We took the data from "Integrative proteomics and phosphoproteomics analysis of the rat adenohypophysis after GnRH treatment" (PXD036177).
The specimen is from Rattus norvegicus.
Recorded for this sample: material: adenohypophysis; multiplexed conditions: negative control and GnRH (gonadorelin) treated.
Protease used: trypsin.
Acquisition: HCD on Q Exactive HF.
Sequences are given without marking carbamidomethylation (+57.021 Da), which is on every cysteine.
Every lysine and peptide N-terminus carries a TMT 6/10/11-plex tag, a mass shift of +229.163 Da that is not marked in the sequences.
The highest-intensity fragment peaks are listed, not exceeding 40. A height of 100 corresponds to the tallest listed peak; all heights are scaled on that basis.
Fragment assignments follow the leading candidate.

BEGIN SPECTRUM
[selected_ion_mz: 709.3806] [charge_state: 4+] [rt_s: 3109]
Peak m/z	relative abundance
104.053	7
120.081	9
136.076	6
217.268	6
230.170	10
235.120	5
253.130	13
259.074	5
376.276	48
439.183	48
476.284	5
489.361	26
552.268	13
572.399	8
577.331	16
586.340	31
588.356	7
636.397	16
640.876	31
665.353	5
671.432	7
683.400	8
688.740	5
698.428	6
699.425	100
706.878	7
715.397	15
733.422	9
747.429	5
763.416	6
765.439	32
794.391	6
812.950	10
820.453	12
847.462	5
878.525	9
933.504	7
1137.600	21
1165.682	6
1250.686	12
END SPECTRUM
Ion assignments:
* 476.28 = y_4+
* 577.33 = y_5+
* 733.42 = y_7+
* 820.45 = y_8+
* 706.88 = b_11++
* 763.42 = b_12++
* 812.95 = b_13++
* 847.46 = b_14-H2O++
* 933.50 = b_16-H2O++
* 104.05 = imm. M
* 136.08 = imm. Y
* 230.17 = whole tag
Interpretation: LATPTYGDLNHLVSATMSGVTTSLR
Probability correct: 90%
Mods: only the fixed ones
Calculated mass: 2833.4847 Da
Precursor error: +3.0 ppm
Matched intensity: 17%
Protein's organism: Rattus norvegicus
Residues the ladder does not order: L1-H11, S14-M17, G19-V20, T22-R25